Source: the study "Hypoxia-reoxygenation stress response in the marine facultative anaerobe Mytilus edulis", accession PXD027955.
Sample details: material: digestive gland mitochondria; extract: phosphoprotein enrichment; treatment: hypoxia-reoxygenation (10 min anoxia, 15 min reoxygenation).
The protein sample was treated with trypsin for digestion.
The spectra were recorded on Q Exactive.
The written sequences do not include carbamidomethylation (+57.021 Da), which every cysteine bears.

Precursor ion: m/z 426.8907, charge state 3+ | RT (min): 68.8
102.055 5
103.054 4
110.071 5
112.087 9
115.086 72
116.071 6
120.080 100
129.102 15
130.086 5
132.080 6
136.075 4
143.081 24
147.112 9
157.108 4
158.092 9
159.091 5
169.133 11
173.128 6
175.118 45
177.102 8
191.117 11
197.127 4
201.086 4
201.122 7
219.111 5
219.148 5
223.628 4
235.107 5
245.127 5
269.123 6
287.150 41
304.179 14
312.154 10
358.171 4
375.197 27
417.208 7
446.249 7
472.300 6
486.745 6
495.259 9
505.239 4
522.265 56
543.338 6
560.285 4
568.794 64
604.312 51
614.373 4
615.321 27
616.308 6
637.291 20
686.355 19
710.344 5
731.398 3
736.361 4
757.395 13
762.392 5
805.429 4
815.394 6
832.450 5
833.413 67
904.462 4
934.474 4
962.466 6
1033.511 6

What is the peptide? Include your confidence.
AAFRPVDFAER (prob. 0.99)

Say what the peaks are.
  102.055 Imm-E
  112.087 Imm-R-17
  115.086 a2
  120.080 Imm-F
  143.081 b2
  157.108 y1-18
  158.092 y1-17
  169.133 PV-28 internal
  175.118 y1
  191.117 AF-28 internal
  197.127 PV internal
  201.086 AE internal
  219.111 AF internal
  223.628 b4^2
  312.154 PVD internal
  358.171 y3-17
  375.197 y3
  417.208 y7^2
  446.249 b4
  486.745 y8-17^2
  495.259 y8^2
  505.239 y4-17
  522.265 y4
  560.285 y9-17^2
  568.794 y9^2
  604.312 y10^2
  637.291 y5
  736.361 y6
  757.395 b7
  815.394 y7-18
  833.413 y7
  904.462 b8